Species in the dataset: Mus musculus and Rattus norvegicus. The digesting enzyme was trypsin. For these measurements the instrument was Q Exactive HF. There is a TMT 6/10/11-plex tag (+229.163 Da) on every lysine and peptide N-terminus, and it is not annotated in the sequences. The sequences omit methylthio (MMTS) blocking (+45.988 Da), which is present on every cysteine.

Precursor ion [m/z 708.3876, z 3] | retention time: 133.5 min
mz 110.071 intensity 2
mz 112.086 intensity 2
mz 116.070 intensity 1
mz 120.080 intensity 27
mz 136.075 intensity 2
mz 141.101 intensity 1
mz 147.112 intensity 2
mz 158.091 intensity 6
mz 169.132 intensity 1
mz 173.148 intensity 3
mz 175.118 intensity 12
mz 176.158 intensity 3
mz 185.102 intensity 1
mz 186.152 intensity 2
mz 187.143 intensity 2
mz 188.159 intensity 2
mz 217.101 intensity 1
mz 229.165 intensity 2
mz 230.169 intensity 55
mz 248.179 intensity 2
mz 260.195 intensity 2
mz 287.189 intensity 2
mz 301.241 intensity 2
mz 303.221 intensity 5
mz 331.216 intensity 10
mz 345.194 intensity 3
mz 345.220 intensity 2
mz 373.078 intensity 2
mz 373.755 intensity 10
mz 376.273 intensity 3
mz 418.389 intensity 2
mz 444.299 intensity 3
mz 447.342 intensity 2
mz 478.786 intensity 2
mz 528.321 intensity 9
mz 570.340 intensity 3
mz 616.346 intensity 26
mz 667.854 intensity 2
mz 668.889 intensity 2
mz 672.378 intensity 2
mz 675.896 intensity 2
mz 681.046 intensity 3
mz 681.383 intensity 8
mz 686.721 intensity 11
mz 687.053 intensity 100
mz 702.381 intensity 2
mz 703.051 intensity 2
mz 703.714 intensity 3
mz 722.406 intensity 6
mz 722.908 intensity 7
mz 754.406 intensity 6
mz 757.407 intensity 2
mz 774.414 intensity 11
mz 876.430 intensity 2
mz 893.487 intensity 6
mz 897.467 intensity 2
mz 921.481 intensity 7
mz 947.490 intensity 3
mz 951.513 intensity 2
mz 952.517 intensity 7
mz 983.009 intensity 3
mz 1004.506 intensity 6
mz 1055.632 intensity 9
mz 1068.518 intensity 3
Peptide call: TLGDTGFM[Oxidation]PPDKITR (99%)
Molecular formula: C88[13C]8H157N21[15N]2O28S | Calculated mass: 2122.1498 Da | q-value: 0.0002 | Neutral mass: 2122.141 Da
Ions assigned: y1 175.12, y4^2+ 373.76, y7 1055.63, y7^2+ 528.32, y11^2+ 754.41, b1 331.22, b2 444.30, b4 616.35, b6 774.41, b7 921.48, b8 1068.52, y1-NH3 158.09, y11-CH4SO^2+ 722.41, a1 303.22, a7 893.49, precursor-CH4SO^3+ 687.05, precursor-H2O^3+ 702.38, PDK internal 570.34, immonium R-NH3 112.09, immonium F 120.08, tag ion 230.17, y11-CH4SO^2+ isotope 722.91